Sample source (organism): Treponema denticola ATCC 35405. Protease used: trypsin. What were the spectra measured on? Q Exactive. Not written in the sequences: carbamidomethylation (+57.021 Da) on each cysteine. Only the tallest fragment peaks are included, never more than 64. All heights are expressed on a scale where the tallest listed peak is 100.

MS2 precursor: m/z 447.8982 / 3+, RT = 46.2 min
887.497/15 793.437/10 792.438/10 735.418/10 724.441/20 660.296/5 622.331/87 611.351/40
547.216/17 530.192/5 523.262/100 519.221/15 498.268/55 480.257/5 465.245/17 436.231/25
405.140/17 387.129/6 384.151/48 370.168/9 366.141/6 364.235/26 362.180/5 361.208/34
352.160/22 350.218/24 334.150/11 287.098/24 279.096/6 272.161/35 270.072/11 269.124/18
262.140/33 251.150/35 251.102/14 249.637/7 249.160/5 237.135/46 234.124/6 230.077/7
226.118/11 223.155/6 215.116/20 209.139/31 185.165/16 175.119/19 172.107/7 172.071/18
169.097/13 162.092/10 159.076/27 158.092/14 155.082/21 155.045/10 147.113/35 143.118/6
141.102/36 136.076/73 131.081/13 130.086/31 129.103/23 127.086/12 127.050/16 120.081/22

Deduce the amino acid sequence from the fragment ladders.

From precursor m/z 447.8982 and charge 3+, the neutral mass comes to 1340.673 Da.

Reading from the C-terminal end, the y series starts at water plus a proton (19.018):
y1 147.113: +128.095 = K
y2 262.140: +115.027 = D
y3 361.208: +99.068 = V
y4 498.268: +137.060 = H
y5 611.351: +113.083 = L/I
y6 724.441: +113.090 = L/I
y7 887.497: +163.056 = Y
From the final y ion to the full peptide (MH+): 454.18 = a gap (residues unknown)

b ladder, read from the N-terminal end, beginning with a proton (1.007):
b2 169.097: +168.090 = a gap, perhaps A + P
b3 226.118: +57.021 = G

Given the precursor mass, the b ion at 226.118 and the y ion at 887.497 break bonds that are 229.07 apart: a gap, perhaps D + N

Partial sequence: <gap 168.090>G<gap 229.07>YLLHVDK. Each L may be isoleucine.

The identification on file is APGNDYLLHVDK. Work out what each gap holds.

Gap 168.090 -> AP (168.090)
Gap 229.07 -> ND (229.070)
Calculated mass 1340.672 Da; observed 1340.673 Da.

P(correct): 0.99
Peak identities: immonium Y at 136.076, y4 at 498.268, int(PGND) at 384.151, y5 at 611.351, a2 at 141.102, y1 at 147.113, y3 at 361.208, y2 at 262.140, y1-NH3 at 130.086, int(LLH) at 364.235, int(GND) at 287.098, int(LHV) at 350.218, y1-H2O at 129.103, int(HVD) at 352.160, y6 at 724.441, int(PGN) at 269.124, int(PGNDY) at 547.216, int(LHVD) at 465.245, y7 at 887.497, b2 at 169.097, b3 at 226.118, y4++ at 249.637, y4-H2O at 480.257, int(PGNDYL) at 660.296
Probably mixed in: TGIVSGFGR (2+, m/z 447.25): b2 at 159.076, y1 at 175.119, b3 at 272.161, y4 at 436.231, y5 at 523.262, y6 at 622.331, y7 at 735.418, y8 at 792.438